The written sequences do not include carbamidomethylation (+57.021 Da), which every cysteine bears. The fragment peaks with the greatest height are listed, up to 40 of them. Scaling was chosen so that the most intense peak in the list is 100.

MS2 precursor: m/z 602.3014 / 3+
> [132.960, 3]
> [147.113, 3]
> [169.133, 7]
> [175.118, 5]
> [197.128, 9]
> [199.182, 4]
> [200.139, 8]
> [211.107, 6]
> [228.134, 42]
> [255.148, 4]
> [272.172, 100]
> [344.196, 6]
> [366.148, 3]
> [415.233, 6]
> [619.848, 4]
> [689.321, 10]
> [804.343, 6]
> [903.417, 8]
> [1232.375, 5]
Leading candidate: LNIPVFAM[Oxidation]VDTNSDPR
Conf.: 90%
PTMs: oxidation on M8
Chemical formula: C78H125N21O26S
Organism: Flavobacterium johnsoniae
Order taken from the database: L1-N2, I3-M8, T11-D14
Fragment assignments: 169.133 (int(PV-CO)), 175.118 (y1), 197.128 (int(PV)), 200.139 (a2), 211.107 (b2-NH3), 228.134 (b2), 255.148 (y2-NH3), 272.172 (y2), 344.196 (int(PVF)), 366.148 (int(FAM[Oxidation])), 415.233 (int(PVFA)), 689.321 (y6), 804.343 (y7), 903.417 (y8)

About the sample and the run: Taxonomy: Flavobacterium johnsoniae. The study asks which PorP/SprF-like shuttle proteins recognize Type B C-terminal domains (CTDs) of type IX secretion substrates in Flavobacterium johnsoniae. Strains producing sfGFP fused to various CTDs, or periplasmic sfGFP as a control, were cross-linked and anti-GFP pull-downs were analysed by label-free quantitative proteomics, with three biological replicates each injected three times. Sample details: strain: CJ1827 (streptomycin-resistant derivative of ATCC 17061); material: cell lysate; medium: Casitone Yeast Extract (CYE); extract: anti-GFP co-immunoprecipitation after DSSO cross-linking. Proteolytic enzyme: trypsin. Analysis was carried out on Q Exactive Plus. Peaks come from MaxQuant's processed lists, in which most multiply charged fragments are given as 1+.